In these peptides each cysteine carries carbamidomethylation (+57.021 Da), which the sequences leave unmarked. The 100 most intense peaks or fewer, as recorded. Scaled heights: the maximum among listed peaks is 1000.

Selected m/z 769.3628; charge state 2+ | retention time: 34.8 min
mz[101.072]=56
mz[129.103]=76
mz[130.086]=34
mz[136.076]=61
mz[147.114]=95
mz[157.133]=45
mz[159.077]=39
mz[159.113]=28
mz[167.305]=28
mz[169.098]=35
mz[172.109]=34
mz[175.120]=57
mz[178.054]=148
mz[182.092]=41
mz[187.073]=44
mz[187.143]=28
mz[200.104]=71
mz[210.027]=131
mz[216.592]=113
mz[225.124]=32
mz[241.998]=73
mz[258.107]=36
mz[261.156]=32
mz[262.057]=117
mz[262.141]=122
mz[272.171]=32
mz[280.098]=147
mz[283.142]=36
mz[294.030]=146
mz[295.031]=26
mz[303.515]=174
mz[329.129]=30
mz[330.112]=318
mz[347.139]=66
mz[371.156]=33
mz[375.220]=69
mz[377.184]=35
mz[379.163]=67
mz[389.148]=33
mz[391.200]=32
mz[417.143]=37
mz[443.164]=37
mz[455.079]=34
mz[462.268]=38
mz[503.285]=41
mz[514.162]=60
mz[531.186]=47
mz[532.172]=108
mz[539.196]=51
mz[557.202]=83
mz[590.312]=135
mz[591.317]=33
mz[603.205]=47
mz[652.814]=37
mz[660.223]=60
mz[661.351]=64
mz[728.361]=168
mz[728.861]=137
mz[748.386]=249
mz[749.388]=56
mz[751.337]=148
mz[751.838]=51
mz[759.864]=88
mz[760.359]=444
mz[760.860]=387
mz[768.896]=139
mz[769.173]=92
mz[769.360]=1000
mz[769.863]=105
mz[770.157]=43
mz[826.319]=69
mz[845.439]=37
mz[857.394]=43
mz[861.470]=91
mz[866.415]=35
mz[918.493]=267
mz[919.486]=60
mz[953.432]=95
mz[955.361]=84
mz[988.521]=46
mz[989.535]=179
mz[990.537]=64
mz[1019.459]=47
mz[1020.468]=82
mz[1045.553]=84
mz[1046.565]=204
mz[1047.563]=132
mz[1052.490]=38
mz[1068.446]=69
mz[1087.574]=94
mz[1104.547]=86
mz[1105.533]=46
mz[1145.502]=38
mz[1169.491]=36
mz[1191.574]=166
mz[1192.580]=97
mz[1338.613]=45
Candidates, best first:
1. QAM(+15.99)SDAGLSASQIDK - confident
Modified residues: oxidation on M3 | Chemical formula: C61H104N18O26S | Mass error: +1.3 ppm | Backbone bonds with an ion: 13 of 14 | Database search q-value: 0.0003 | From protein: Chaperone protein DnaK (dnaK, A0ABT6TL40) | Observed mass: 1536.711 Da
Assignments: 769.360: prec^2+ | 760.359: prec-H2O^2+ | 760.860: prec-H2O^2+ 13C | 330.112: b3-NH3 | 918.493: y9 | 748.386: y7 | 989.535: y10 | 1191.574: y12 | 590.312: y5 | 262.141: y2 | 532.172: b5-NH3 | 769.863: prec^2+ 13C | 1192.580: y12 13C | 147.114: y1 | 861.470: y8 | 1104.547: y11 | 129.103: y1-H2O | 200.104: b2 | 375.220: y3 | 347.139: b3 | 661.351: y6 | 990.537: y10 13C | 660.223: b7-NH3 | 749.388: y7 13C | 101.072: a1 | 603.205: b6-NH3 | 531.186: b5-H2O | 1338.613: y13 | 187.073: int. DA | 503.285: y4 | 182.092: b2-H2O | 159.077: int. SA | 1145.502: b12-H2O | 417.143: b4-NH3 | 283.142: b3-CH4SO | 130.086: y1-NH3 | 172.109: a2 | 591.317: y5 13C | 329.129: b3-H2O

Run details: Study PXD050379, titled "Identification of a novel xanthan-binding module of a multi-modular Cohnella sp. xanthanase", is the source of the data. Organism of origin: Cohnella sp. Conditions of this sample: strain: 56 VKM B-36720; genome: JAZDQE000000000; material: culture supernatant (secretome); extract: in-gel tryptic digest. Enzyme used for proteolysis: trypsin. The fragmentation method was HCD, and the measurements were made on Q Exactive HF.